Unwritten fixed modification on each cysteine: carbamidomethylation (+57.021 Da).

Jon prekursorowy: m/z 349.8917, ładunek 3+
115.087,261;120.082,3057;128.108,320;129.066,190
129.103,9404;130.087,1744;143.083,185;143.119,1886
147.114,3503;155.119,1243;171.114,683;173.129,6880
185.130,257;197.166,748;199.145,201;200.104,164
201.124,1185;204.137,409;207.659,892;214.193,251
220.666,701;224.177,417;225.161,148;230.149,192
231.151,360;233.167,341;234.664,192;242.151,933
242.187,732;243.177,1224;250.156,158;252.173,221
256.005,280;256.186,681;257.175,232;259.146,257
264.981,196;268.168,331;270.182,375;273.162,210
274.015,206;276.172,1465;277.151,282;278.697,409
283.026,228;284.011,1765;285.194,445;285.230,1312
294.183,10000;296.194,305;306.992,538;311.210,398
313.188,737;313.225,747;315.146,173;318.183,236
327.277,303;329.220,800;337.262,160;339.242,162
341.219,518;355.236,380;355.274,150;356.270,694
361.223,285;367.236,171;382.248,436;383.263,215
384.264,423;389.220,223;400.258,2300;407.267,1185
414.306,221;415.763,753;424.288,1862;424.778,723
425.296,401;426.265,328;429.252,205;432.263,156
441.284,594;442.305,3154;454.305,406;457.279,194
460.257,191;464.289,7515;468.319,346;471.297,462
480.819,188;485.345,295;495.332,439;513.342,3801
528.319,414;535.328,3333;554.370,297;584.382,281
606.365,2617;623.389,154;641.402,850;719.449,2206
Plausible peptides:
#1 SLKIAAGIFK (near certain)
Chemical formula: C50H86N12O12 | Mass error: +4.2 ppm | Matched intensity: 73% | Bonds covered: 9 of 9 | Protein's organism: Homo sapiens | Neutral mass: 1046.653 Da
Fragment ions:
294.183	y2
129.103	y1-18
464.289	y4
173.129	a2
513.342	b5
147.114	y1
535.328	y5
442.305	b4
120.082	immonium F
606.365	y6
719.449	y7
143.119	GI-28 internal
130.087	y1-17
276.172	y2-18
201.124	b2
407.267	y3
242.151	AGI internal
641.402	b7
329.220	b3
415.763	y8-17(2+)
313.225	KIA internal
313.188	IAAG internal
242.187	LK internal
171.114	GI internal
495.332	b5-18
384.264	KIAA internal
204.137	y3(2+)
311.210	b3-18
268.168	y5(2+)
485.345	a5
584.382	b6
115.087	AA-28 internal
185.130	IA internal
214.193	LK-28 internal
318.183	GIF internal
257.175	b5(2+)
389.220	AGIF internal
414.306	a4
129.066	AG internal
480.819	y9(2+)
143.083	AA internal
200.104	AAG internal
623.389	b7-18
355.274	LKI internal

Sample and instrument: The sample under study is from Homo sapiens. Proteolysis: trypsin. The fragmentation method was HCD.